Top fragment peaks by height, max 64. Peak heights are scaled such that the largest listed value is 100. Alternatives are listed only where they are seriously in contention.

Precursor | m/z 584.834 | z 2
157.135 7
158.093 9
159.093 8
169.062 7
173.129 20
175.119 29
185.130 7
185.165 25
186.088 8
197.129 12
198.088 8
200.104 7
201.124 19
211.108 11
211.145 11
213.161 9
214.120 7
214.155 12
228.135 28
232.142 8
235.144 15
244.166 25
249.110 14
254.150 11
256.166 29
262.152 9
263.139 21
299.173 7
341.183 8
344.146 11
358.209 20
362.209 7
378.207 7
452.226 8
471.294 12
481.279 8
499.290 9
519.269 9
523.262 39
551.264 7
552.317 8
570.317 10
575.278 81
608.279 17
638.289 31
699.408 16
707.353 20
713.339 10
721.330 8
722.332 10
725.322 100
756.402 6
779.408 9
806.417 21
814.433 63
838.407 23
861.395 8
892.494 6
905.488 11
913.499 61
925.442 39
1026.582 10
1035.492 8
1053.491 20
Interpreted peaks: [(244.166, "y2 +PK"), (358.209, "y3 +N"), (471.294, "y4 +L"), (699.408, "y6 +EV"), (814.433, "y7 +D"), (913.499, "y8 +V"), (1026.582, "y9 +I"), (256.166, "b3 +AAI"), (341.183, "y3-17"), (344.146, "int VDE")]
Peptide: AAIVDEVLNPK
How sure: very strong, 99%
Formula: C52H89N13O17
Organism: Chlamydomonas reinhardtii
Precursor neutral mass: 1167.653 Da

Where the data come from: The material is from Chlamydomonas reinhardtii. The study examines how the LHC-like protein LHL4, induced by UV-B and blue light photoreceptor signalling in Chlamydomonas reinhardtii, protects photosystem II under light stress. Crosslinking mass spectrometry was applied to LHL4-containing blue native gel bands from thylakoids to map its interaction with monomeric photosystem II core complexes. Protease used: trypsin. MS instrument: Orbitrap Exploris 480.